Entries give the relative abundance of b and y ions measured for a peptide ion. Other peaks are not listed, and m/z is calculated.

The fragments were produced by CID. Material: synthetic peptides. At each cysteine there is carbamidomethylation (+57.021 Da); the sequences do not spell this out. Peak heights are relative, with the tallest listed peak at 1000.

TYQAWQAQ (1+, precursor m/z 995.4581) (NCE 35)
849.389/1000 "b(7)"
778.352/510 "b(6)"
650.293/360 "b(5)"
731.347/170 "y(6)"
532.251/140 "y(4)"
464.214/70 "b(4)"
603.289/70 "y(5)"
346.172/50 "y(3)"
393.177/50 "b(3)"

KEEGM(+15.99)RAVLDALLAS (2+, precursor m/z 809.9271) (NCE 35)
757.406/1000 "b(14) 2+"
721.887/760 "b(13) 2+"
665.345/460 "b(12) 2+"
1145.562/120 "b(10)"
608.803/80 "b(11) 2+"
917.451/80 "b(8)"
1030.535/70 "b(9)"
573.285/60 "b(10) 2+"
747.345/50 "b(6)"
801.472/40 "y(8)"
515.771/30 "b(9) 2+"
745.880/30 "y(14) 2+"
1216.599/30 "b(11)"
1329.683/30 "b(12)"
474.292/20 "y(5)"
591.244/20 "b(5)"
681.358/20 "y(13) 2+"
702.403/20 "y(7)"
1232.667/20 "y(12)"
1490.752/20 "y(14)"
387.187/10 "b(3)"
589.319/10 "y(6)"
818.383/10 "b(7)"

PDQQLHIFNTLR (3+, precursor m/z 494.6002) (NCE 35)
650.362/1000 "y(5)"
360.177/930 "b(6) 2+"
692.870/900 "y(11) 2+"
763.446/500 "y(6)"
719.347/370 "b(6)"
416.719/350 "b(7) 2+"
450.756/340 "y(7) 2+"
503.294/320 "y(4)"
635.357/290 "y(10) 2+"
582.288/180 "b(5)"
213.087/150 "b(2)"
571.327/110 "y(9) 2+"
469.204/100 "b(4)"
341.146/90 "b(3)"
382.227/90 "y(6) 2+"
900.505/90 "y(7)"
175.119/60 "y(1)"
389.251/60 "y(3)"
507.298/60 "y(8) 2+"
597.799/50 "b(10) 2+"
547.275/40 "b(9) 2+"
288.203/30 "y(2)"
654.341/30 "b(11) 2+"
832.431/30 "b(7)"
1013.589/30 "y(8)"
325.685/10 "y(5) 2+"
1141.648/10 "y(9)"

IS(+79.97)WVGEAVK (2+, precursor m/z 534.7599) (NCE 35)
503.282/1000 "y(5)"
478.218/890 "y(8) 2+"
788.430/480 "y(7)"
602.351/320 "y(6)"
317.218/240 "y(3)"
955.428/210 "y(8)"
281.090/170 "b(2)"
566.237/150 "b(4)"
394.719/140 "y(7) 2+"
446.261/100 "y(4)"
922.407/70 "b(8)"
246.181/60 "y(2)"
467.169/60 "b(3)"
623.259/30 "b(5)"
752.302/30 "b(6)"
823.339/30 "b(7)"
301.679/10 "y(6) 2+"

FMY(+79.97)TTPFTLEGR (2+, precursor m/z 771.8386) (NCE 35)
819.436/1000 "y(7)"
1264.561/220 "y(10)"
1021.531/210 "y(9)"
920.484/200 "y(8)"
522.146/170 "b(3)"
724.241/160 "b(5)"
623.194/120 "b(4)"
575.315/110 "y(5)"
474.267/90 "y(4)"
361.183/70 "y(3)"
698.304/60 "y(11) 2+"
722.383/60 "y(6)"
232.140/30 "y(2)"
279.116/30 "b(2)"
632.784/30 "y(10) 2+"
968.362/30 "b(7)"
1069.410/30 "b(8)"
1182.494/30 "b(9)"
1311.537/30 "b(10)"
821.294/10 "b(6)"
1368.558/10 "b(11)"

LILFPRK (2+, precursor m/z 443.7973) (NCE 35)
660.419/1000 "y(5)"
330.713/340 "y(5) 2+"
547.335/320 "y(4)"
227.175/300 "b(2)"
400.267/220 "y(3)"
387.255/130 "y(6) 2+"
340.259/80 "b(3)"
487.328/20 "b(4)"
740.482/20 "b(6)"
773.503/10 "y(6)"